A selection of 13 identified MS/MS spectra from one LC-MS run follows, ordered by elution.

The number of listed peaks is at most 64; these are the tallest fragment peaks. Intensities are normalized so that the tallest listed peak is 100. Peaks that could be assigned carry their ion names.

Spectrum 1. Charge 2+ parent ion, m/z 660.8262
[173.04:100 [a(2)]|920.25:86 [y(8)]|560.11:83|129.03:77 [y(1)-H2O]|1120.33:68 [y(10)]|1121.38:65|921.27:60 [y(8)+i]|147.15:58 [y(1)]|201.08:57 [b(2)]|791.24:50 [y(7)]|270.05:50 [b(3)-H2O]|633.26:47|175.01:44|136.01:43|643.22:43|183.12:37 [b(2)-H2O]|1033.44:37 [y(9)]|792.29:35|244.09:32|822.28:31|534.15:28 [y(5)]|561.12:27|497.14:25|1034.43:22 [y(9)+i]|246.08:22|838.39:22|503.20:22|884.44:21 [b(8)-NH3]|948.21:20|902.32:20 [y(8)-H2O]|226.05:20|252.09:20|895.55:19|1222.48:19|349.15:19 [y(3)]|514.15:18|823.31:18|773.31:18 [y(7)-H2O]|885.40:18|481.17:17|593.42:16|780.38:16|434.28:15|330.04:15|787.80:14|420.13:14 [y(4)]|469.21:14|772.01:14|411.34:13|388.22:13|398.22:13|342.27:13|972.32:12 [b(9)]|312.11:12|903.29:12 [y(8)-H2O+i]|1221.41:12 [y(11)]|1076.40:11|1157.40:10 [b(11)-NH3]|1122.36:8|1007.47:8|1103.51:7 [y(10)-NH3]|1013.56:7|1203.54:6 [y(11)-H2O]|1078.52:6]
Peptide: VTSLEEQNAAMK, probability 0.99
Error: -1.0 ppm
Bonds covered: 9 of 11

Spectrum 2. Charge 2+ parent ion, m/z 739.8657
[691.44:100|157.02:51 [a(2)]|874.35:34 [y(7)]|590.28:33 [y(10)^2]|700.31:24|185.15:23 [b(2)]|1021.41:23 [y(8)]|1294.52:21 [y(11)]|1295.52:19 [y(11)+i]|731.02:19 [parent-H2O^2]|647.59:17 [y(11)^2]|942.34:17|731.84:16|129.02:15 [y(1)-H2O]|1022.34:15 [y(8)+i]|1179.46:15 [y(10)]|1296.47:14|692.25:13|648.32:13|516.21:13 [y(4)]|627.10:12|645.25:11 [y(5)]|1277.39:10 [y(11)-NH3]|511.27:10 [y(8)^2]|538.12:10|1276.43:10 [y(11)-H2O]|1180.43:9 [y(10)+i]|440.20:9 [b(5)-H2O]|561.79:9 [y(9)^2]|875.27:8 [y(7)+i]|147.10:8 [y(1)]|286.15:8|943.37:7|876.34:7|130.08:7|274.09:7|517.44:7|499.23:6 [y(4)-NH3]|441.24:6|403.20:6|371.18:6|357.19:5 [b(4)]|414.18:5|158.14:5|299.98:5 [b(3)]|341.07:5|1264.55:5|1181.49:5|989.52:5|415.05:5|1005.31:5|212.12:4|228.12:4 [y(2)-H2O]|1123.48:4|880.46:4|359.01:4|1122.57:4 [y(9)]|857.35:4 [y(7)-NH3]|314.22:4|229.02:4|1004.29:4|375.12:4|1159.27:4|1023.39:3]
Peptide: ALDGTFNDENRVK, probability 0.99
Error: +0.5 ppm
Bonds covered: 8 of 12

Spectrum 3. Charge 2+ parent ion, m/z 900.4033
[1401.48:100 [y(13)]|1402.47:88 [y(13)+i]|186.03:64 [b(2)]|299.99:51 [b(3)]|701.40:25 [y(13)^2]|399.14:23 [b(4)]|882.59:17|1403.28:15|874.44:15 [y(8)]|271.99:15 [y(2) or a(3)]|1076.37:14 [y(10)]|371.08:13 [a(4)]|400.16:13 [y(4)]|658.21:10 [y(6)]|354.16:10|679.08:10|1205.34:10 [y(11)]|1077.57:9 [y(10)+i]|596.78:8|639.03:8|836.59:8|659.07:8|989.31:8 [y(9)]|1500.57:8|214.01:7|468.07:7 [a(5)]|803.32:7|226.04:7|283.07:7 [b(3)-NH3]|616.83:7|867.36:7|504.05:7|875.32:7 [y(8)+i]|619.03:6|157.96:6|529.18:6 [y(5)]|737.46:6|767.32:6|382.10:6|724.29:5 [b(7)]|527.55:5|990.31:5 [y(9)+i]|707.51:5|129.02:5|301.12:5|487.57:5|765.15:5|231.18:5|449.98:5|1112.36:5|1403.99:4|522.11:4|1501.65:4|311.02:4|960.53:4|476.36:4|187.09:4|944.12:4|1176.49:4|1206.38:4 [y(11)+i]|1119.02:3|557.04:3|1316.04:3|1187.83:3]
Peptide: NANVPVESDTDEEGAPR, probability 0.99
Error: -2.7 ppm
Bonds covered: 10 of 16

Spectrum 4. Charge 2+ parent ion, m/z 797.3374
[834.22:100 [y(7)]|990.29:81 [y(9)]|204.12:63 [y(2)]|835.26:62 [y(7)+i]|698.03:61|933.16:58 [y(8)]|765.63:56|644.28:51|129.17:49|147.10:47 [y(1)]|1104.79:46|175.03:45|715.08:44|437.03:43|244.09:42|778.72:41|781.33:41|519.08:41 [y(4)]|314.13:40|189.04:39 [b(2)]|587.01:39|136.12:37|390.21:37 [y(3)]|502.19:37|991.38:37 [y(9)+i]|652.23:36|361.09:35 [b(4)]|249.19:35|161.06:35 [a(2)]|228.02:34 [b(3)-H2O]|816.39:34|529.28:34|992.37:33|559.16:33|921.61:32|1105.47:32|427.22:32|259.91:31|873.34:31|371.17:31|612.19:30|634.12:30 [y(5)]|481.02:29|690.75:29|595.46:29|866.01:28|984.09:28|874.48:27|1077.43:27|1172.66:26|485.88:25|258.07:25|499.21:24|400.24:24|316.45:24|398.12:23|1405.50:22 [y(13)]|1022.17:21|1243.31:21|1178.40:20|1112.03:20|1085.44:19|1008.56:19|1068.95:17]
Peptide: TSGDENGVEADEWGK, probability 0.99
Error: +0.7 ppm
Bonds covered: 10 of 14

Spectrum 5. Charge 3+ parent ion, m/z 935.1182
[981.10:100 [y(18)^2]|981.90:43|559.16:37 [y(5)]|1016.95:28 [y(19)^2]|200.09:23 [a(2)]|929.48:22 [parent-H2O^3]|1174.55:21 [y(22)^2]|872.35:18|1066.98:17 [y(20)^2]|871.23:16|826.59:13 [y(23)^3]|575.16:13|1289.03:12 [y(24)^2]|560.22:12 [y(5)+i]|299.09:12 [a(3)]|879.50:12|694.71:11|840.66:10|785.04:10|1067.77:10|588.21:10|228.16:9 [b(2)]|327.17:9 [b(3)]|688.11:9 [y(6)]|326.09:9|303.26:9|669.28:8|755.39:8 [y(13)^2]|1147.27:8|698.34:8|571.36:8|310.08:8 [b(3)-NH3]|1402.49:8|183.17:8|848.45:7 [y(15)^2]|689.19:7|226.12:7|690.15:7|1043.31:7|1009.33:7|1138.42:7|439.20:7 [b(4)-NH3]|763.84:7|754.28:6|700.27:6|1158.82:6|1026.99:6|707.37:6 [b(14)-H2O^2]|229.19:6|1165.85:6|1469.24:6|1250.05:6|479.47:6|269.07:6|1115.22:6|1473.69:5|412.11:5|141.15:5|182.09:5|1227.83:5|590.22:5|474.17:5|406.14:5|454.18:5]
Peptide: QVVESQTAPPAGEHVNDQEVEPSVEK, probability 0.90
Error: +0.7 ppm
Bonds covered: 10 of 25

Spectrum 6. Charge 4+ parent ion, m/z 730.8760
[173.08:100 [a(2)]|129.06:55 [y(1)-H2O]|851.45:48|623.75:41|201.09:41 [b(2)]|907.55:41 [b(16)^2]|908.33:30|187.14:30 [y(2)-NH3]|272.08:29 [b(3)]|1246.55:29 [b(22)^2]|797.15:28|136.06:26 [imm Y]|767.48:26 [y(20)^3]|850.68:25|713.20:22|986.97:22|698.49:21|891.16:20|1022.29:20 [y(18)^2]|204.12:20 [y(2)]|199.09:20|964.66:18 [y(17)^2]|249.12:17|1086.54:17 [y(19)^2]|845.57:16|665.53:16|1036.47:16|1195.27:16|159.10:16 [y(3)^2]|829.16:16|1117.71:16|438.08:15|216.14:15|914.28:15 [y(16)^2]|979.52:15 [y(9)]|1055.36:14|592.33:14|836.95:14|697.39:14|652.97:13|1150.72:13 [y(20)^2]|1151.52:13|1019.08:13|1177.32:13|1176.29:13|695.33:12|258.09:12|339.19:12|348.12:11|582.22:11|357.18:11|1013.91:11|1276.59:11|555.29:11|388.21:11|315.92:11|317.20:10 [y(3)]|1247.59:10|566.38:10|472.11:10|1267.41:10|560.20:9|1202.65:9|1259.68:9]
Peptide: TVAVYSEQDTGQIHRQKADEAYLIGK, probability 0.99
Error: +0.8 ppm
Bonds covered: 12 of 25

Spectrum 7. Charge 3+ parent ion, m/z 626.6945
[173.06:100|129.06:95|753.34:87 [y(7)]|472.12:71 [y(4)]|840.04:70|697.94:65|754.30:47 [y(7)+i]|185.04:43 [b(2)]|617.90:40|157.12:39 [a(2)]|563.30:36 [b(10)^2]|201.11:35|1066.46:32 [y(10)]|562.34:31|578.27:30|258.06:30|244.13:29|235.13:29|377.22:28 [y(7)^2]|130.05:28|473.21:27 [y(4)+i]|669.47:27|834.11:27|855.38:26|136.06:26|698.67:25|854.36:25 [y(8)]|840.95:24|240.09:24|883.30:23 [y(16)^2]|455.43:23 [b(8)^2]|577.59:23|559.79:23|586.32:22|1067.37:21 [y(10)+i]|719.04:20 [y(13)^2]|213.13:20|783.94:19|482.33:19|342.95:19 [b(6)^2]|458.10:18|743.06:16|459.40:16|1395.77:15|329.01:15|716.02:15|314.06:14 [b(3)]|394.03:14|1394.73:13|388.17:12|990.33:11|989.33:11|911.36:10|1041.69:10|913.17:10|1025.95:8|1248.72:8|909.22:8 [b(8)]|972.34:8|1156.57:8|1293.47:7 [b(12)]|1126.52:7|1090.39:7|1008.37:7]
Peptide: IAEKEIKPDTPAIPSIR, probability 0.99
Error: -0.3 ppm
Bonds covered: 11 of 16

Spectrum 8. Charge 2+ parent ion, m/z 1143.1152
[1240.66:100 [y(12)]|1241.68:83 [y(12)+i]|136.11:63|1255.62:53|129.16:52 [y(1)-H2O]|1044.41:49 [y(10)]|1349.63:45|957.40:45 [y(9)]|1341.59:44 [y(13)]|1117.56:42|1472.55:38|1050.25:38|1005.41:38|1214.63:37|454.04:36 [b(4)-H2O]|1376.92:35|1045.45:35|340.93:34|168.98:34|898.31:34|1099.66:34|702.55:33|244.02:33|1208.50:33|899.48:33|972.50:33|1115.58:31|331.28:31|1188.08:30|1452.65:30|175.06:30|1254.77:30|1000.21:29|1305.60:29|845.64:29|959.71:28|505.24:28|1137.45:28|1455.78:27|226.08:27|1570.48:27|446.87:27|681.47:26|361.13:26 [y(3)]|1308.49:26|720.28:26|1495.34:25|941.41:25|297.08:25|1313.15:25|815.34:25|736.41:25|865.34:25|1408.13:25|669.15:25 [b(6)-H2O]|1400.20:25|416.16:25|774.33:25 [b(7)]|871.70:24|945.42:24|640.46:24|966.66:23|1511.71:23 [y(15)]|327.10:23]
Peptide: ETLQQSSGLTPVSPATVDLTLK, probability 0.90
Error: -0.2 ppm
Bonds covered: 6 of 21

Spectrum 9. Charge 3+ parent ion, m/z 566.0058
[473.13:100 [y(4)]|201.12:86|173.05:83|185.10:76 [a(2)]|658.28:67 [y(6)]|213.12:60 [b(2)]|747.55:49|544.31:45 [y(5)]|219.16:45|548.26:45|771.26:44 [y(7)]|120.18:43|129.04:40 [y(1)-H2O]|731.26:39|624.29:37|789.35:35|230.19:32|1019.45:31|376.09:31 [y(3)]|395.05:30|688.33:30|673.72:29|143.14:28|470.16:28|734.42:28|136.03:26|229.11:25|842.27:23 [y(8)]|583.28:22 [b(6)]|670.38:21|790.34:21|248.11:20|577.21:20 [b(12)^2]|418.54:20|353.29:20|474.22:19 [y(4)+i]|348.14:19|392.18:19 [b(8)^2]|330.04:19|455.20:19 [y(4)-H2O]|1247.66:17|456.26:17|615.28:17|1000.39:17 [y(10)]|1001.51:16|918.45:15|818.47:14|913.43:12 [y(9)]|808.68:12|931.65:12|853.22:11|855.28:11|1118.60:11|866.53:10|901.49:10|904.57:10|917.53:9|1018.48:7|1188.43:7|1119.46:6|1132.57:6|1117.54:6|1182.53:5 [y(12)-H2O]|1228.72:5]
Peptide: LVLGLSLSAALNAPTQK, probability 0.98
Error: +1.5 ppm
Bonds covered: 10 of 16

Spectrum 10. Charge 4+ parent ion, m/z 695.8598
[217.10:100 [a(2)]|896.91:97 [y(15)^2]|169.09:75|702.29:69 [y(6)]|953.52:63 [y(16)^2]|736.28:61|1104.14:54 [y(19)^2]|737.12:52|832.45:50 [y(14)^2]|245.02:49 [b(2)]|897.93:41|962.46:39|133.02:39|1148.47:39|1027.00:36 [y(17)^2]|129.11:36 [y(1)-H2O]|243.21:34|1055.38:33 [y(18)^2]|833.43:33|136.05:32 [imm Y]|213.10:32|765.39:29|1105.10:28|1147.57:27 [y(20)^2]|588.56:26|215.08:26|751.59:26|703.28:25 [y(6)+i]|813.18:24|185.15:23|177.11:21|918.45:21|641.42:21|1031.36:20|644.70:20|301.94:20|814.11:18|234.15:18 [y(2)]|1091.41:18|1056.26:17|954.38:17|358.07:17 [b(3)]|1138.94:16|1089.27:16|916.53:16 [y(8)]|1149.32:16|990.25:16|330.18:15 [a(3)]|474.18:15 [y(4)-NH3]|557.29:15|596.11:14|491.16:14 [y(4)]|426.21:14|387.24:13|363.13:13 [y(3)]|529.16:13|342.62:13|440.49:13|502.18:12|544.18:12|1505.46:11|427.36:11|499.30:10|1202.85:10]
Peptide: LMIESPGFIEYIVDRTVDPNKESK, probability 0.99
Error: -0.0 ppm
Bonds covered: 14 of 23

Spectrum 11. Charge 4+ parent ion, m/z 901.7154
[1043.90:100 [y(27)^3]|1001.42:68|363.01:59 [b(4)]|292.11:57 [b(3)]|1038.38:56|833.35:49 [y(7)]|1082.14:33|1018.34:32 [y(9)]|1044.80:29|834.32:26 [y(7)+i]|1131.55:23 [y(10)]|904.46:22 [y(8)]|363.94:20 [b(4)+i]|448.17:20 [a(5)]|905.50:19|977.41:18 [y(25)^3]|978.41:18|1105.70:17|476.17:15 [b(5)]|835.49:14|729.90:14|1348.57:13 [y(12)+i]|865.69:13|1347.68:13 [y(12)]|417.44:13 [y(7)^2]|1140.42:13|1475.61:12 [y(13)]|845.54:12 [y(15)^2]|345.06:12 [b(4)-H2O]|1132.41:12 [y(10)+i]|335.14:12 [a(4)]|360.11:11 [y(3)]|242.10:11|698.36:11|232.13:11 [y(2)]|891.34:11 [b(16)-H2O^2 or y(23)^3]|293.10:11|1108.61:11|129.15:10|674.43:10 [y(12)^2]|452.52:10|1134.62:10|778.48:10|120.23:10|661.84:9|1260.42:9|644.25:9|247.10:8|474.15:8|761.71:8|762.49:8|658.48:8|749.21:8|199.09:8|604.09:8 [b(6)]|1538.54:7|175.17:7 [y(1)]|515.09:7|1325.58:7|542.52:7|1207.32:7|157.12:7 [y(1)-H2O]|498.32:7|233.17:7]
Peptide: SGFAIQAEEEQLRVQLDTIQSELNAPTQFKGR, probability 0.99
Error: -0.1 ppm
Bonds covered: 15 of 31

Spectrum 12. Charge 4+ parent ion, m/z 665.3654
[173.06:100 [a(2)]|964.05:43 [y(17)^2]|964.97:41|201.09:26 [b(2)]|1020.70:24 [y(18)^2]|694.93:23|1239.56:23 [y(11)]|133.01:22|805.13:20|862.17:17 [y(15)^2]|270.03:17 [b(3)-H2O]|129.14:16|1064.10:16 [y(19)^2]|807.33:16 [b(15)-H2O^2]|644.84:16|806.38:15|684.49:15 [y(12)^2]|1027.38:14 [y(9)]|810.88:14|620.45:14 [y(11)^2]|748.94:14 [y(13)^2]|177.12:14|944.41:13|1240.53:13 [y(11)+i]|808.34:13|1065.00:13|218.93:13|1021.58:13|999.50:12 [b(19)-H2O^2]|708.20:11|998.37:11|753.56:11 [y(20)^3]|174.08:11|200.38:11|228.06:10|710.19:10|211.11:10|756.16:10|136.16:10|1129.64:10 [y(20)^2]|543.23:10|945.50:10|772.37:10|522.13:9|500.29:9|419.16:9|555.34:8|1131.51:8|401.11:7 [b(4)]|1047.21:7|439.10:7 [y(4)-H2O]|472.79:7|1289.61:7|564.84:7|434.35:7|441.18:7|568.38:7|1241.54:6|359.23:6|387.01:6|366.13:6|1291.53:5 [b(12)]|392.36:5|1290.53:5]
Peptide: SISLMSIGFLLEKPDDAVVWRGPK, probability 0.90
Error: +2.8 ppm
Bonds covered: 10 of 23

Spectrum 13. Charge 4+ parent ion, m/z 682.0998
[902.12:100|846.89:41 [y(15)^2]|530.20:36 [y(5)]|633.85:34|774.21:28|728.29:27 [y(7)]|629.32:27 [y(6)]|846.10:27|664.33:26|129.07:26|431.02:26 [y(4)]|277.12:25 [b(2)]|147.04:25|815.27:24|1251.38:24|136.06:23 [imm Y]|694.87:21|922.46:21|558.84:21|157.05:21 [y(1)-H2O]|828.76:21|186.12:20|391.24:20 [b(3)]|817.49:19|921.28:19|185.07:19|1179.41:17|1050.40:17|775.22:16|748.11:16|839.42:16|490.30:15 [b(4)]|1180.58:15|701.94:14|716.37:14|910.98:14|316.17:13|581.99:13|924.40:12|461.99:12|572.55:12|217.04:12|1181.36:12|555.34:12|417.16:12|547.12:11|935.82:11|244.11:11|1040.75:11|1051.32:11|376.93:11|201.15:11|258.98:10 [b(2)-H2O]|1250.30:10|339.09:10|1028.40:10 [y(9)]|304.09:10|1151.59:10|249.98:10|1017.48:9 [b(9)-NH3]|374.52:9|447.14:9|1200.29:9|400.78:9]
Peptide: IYNVFGVIQGFEQSDHYVVVGAQR, probability 0.99
Error: +1.5 ppm
Bonds covered: 9 of 23

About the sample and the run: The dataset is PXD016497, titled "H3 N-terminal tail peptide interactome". The sample is from Xenopus laevis. Experimental condition: material: egg extract; extract: biotinylated H3.3 N-terminal tail peptide pull-down, streptavidin beads. Peptides were generated by digestion with trypsin. The instrument was Orbitrap Fusion, and the fragmentation method was HCD. The fragment scans are low resolution (about ±0.5 m/z).